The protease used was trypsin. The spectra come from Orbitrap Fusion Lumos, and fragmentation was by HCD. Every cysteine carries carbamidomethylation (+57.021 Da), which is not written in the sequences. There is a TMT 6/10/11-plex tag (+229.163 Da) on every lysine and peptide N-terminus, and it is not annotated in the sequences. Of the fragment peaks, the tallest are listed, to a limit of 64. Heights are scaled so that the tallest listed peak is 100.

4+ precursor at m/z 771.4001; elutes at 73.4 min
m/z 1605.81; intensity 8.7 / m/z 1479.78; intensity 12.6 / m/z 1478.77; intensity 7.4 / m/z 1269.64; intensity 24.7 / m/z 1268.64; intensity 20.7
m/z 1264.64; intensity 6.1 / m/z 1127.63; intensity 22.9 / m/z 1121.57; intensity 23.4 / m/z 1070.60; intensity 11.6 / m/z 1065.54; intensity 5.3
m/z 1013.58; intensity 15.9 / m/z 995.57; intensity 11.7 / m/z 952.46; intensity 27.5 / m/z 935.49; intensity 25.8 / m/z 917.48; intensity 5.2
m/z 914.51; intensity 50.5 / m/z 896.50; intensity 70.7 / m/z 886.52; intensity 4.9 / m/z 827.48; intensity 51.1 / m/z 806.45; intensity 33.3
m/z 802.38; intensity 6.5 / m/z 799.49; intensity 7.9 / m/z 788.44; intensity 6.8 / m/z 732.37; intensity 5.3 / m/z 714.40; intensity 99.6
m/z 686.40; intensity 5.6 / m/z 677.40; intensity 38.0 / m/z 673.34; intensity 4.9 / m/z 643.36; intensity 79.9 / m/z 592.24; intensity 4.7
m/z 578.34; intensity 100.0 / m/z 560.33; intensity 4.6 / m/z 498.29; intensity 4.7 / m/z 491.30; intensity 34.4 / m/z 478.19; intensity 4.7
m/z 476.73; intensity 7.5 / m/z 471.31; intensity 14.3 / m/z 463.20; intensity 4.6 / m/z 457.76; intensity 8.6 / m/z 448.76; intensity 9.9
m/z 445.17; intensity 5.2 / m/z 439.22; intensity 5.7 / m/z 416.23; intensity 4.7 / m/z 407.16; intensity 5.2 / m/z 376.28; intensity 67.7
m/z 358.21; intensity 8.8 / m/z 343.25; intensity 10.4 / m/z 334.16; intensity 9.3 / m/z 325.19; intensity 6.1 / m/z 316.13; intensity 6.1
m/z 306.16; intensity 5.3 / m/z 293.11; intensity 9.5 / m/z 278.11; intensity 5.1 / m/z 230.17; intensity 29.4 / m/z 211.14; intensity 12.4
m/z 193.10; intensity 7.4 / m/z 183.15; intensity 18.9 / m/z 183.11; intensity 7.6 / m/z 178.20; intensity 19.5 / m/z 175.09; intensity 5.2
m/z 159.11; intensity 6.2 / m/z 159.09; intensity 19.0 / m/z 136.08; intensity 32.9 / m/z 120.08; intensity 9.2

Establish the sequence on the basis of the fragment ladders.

Neutral precursor mass: 3081.571 Da, from m/z 771.4001 at charge 4+.

Beginning at water plus a proton (19.018), read the y ions from the C-terminus:
y1 376.28: +357.26 = K(+229.16)
y2 491.30: +115.02 = D
y3 578.34: +87.04 = S
y4 677.40: +99.06 = V
y5 806.45: +129.05 = E
y6 935.49: +129.04 = E
y7 1121.57: +186.08 = W
y8 1268.64: +147.07 = F
y10 1478.77: +210.13 = a gap consistent with L/I + P
Spacing between the final y ion and MH+: 1603.81 = an unread stretch

b ladder as read from the N-terminus, with a proton (1.007) as the base:
b1 343.25: +342.24 = L/I with the terminal +229.16
b2 471.31: +128.06 = Q
b4 643.36: +172.05 = a gap consistent with D + G
b5 714.40: +71.04 = A
b6 827.48: +113.08 = L/I
b7 914.51: +87.03 = S
b8 1013.58: +99.07 = V
b9 1070.60: +57.02 = G
b10 1127.63: +57.03 = G

Joining the ladders at b 1127.63 and y 1478.77: 477.19 = an unread stretch

Sequence with mass gaps: LQ[172.05 Da]ALSVGG[477.19 Da][210.13 Da]FWEEVSDK. I and L are not distinguished.

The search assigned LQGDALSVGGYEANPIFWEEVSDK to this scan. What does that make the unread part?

- GD: calculated 172.048, observed 172.05
- YEAN: calculated 477.186, observed 477.19
- PI: calculated 210.137, observed 210.13
Calculated mass 3081.570 Da; observed 3081.571 Da.

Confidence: 0.99
Peak identities: 120.08 -> Imm-F | 136.08 -> Imm-Y | 159.09 -> Imm-W | 183.15 -> PI-CO internal | 211.14 -> PI internal | 230.17 -> intact tag | 278.11 -> GGY internal | 293.11 -> YE internal | 306.16 -> FW-CO internal | 316.13 -> WE internal | 325.19 -> NPI internal | 334.16 -> FW internal | 343.25 -> b1 | 358.21 -> PIF internal | 376.28 -> y1 | 407.16 -> GGYE internal | 445.17 -> WEE internal | 463.20 -> FWE internal | 471.31 -> b2 | 478.19 -> YEAN internal | 491.30 -> y2 | 560.33 -> y3-H2O | 578.34 -> y3 | 592.24 -> FWEE internal | 643.36 -> b4 | 673.34 -> PIFWE internal | 677.40 -> y4 | 686.40 -> a5 | 714.40 -> b5 | 788.44 -> y5-H2O | 799.49 -> a6 | 802.38 -> PIFWEE internal | 806.45 -> y5 | 827.48 -> b6 | 886.52 -> a7 | 896.50 -> b7-H2O | 914.51 -> b7 | 917.48 -> y6-H2O | 935.49 -> y6 | 995.57 -> b8-H2O | 1013.58 -> b8 | 1070.60 -> b9 | 1121.57 -> y7 | 1127.63 -> b10 | 1268.64 -> y8 | 1269.64 -> y8 isotope | 1478.77 -> y10 | 1479.78 -> y10 isotope